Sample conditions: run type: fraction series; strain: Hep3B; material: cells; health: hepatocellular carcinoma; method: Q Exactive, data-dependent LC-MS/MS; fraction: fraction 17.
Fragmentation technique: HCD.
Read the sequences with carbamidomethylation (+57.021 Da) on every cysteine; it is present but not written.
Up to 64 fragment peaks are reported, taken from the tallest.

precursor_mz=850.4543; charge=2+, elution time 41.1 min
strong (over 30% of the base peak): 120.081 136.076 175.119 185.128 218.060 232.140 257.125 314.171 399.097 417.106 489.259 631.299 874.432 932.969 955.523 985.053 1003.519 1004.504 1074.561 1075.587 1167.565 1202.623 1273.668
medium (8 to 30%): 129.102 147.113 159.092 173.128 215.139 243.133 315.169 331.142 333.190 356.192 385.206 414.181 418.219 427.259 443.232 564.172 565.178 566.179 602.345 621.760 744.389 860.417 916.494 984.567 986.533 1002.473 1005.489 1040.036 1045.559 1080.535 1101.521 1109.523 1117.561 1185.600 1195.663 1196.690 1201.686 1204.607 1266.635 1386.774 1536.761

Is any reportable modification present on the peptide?
No modifications to list.

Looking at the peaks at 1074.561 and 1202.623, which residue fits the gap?
That is a gap of 128.062, so it matches glutamine (Q) (residue mass 128.059).

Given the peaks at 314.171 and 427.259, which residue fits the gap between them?
The gap comes to 113.088. The residue that fits is leucine or isoleucine (L/I), residue mass 113.084.

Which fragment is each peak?
175.119 y(1)
232.140 y(2)
418.219 y(3)
489.259 y(4)
602.345 y(5)
916.494 y(8)
1003.519 y(9)
1074.561 y(10)
1202.623 y(11)
1273.668 y(12)
1386.774 y(13)
185.128 b(2)
314.171 b(3)
427.259 b(4)
1185.600 y(11)-NH3
315.169 internal NSL
385.206 internal AELA
159.092 immonium W

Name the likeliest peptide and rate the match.
IAELAQASNSLIAWGR 90%

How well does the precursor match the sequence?
We calculate m/z 850.4599, so the error is -6.6 ppm.